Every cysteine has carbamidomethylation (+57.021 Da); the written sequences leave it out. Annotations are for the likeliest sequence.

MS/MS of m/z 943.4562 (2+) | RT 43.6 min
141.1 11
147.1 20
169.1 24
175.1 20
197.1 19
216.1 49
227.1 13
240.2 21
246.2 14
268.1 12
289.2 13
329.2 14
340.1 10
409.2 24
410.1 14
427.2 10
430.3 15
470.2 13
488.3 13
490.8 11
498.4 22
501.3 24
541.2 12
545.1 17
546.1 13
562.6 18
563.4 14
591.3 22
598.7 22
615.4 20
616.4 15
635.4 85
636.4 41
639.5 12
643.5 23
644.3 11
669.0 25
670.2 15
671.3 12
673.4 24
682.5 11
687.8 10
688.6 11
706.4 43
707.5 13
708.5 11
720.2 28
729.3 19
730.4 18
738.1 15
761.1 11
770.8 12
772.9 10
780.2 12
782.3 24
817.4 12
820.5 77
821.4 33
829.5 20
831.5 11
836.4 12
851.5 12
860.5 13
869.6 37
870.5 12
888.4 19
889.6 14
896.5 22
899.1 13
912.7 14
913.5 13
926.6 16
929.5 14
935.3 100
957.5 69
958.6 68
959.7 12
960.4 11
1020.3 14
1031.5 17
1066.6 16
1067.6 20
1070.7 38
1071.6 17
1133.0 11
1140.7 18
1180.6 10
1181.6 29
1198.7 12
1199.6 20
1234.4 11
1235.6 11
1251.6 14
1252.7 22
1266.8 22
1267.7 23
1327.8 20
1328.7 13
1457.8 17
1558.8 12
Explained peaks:
ion	m/z
y1 +R	175.1
y3 +FS	409.2
y5 +PE	635.4
y6 +A	706.4
y7 +N	820.5
y8 +H	957.5
y9 +L	1070.7
y10 +Q	1198.7
y11 +E	1327.8
b2 +TN	216.1
b3 +I	329.2
b4 +T	430.3
b8	929.5
b9 +H	1066.6
b10 +N	1180.6
b11 +A	1251.6
y10-NH3	1181.6
precursor-NH3++	935.3
y5 M+1	636.4
y6 M+1	707.5
y7 M+1	821.4
y9 M+1	1071.6
y11 M+1	1328.7
Candidate sequences:
1. TNITEEQLHNAPEFSR - 99%
Elemental formula: C80H124N24O29
Theoretical neutral mass: 1884.8966 Da
Precursor error: +0.7 ppm
Matched intensity: 37%
Bonds covered: 12 of 15
Precursor neutral mass: 1884.898 Da
Order taken from the database: T1-N2, P12-E13, F14-S15

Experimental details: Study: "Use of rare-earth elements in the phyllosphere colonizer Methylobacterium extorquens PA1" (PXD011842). The sample material stems from Methylorubrum extorquens PA1. Recorded for this sample: strain: PA1; material: bacterial cells; setting: in planta (Arabidopsis thaliana phyllosphere). The sample was digested using trypsin. Spectra were recorded on Orbitrap Fusion using HCD fragmentation. Fragments were measured at unit resolution, so match them within 0.5 m/z.